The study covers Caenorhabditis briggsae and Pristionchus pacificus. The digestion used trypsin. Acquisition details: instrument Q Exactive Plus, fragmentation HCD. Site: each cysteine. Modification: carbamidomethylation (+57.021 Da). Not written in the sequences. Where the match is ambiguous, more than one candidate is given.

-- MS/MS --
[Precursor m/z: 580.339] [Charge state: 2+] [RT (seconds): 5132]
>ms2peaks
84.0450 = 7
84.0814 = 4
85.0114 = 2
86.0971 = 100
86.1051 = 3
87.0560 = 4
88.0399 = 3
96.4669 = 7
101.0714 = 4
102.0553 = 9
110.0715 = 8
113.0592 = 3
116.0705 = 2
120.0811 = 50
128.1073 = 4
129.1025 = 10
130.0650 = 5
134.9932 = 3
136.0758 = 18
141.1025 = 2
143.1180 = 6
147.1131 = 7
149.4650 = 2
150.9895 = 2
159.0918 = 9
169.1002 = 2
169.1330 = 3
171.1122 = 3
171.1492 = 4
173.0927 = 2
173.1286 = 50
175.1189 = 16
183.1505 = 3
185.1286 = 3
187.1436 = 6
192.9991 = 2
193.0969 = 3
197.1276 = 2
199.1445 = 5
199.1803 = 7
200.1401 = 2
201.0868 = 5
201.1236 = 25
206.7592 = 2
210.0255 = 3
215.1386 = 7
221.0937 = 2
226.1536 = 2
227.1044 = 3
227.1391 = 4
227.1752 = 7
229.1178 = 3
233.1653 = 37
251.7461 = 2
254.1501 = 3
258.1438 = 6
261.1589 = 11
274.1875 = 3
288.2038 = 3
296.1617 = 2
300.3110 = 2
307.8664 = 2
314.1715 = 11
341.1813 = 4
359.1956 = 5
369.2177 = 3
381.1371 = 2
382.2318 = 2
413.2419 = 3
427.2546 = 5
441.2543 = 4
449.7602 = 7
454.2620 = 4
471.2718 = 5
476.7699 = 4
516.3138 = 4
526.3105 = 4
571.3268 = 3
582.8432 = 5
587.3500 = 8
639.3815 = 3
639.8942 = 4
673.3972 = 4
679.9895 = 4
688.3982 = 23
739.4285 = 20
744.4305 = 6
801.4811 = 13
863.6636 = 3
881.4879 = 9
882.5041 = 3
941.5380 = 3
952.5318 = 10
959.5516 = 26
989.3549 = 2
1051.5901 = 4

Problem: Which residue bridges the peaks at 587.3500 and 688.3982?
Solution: A gap of 101.0482 fits threonine (T), residue mass 101.0477.

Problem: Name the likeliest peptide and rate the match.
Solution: SLGTLTALLDR 99%

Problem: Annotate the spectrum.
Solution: 86.0971 (imm L/I) | 173.1286 (a2) | 959.5516 (y9) | 201.1236 (b2) | 688.3982 (y6) | 739.4285 (b8-18) | 175.1189 (y1) | 801.4811 (y7) | 587.3500 (y5) | 227.1752 (int LL) | 215.1386 (int TL) | 199.1803 (int LL-28) | 143.1180 (int LG-28) | 187.1436 (int TL-28) | 258.1438 (b3) | 471.2718 (y9-18(2+)) | 359.1956 (b4) | 516.3138 (y4) | 341.1813 (b4-18) | 454.2620 (b5-18) | 571.3268 (precursor-18(2+)) | 229.1178 (int LD) | 413.2419 (int ALLD) | 185.1286 (int AL) | 941.5380 (y9-18) | 171.1122 (int LG) | 88.0399 (imm D) | 197.1276 (int TL-18) | 173.0927 (int TA)